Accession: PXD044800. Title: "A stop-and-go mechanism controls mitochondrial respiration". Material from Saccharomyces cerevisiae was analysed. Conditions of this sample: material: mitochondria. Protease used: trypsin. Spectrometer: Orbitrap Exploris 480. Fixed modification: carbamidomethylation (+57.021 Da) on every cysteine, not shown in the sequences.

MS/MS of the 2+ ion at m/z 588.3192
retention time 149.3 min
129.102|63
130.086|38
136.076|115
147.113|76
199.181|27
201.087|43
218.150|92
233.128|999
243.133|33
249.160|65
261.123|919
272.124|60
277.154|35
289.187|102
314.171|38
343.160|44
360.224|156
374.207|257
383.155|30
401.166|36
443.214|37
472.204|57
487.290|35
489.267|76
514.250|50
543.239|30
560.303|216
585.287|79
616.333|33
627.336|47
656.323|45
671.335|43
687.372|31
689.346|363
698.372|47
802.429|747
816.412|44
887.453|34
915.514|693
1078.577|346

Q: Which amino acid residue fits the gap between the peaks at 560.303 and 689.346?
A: Delta = 129.043; match: glutamate (E) (residue mass 129.043).

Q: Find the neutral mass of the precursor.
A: The value is 1174.624 Da, the product of (m/z − 1.00728) and 2.

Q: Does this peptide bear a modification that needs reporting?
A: The answer is no.

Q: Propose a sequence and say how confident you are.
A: PYILEAEAAAK
Posterior probability: 99%

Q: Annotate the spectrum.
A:
m/z 129.102: y1-H2O
m/z 130.086: y1-NH3
m/z 136.076: immonium Y
m/z 147.113: y1
m/z 201.087: internal-EA
m/z 218.150: y2
m/z 233.128: a2
m/z 243.133: internal-LE
m/z 249.160: internal-YI-CO
m/z 261.123: b2
m/z 272.124: internal-AEA
m/z 277.154: internal-YI
m/z 289.187: y3
m/z 314.171: internal-LEA
m/z 343.160: internal-AEAA
m/z 360.224: y4
m/z 374.207: b3
m/z 401.166: internal-EAEA
m/z 443.214: internal-LEAE
m/z 487.290: b4
m/z 489.267: y5
m/z 560.303: y6
m/z 616.333: b5
m/z 671.335: y7-H2O
m/z 687.372: b6
m/z 689.346: y7
m/z 802.429: y8
m/z 816.412: b7
m/z 887.453: b8
m/z 915.514: y9
m/z 1078.577: y10

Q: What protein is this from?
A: Cytochrome b-c1 complex subunit 7, mitochondrial (QCR7, P00128), residues 105 to 115.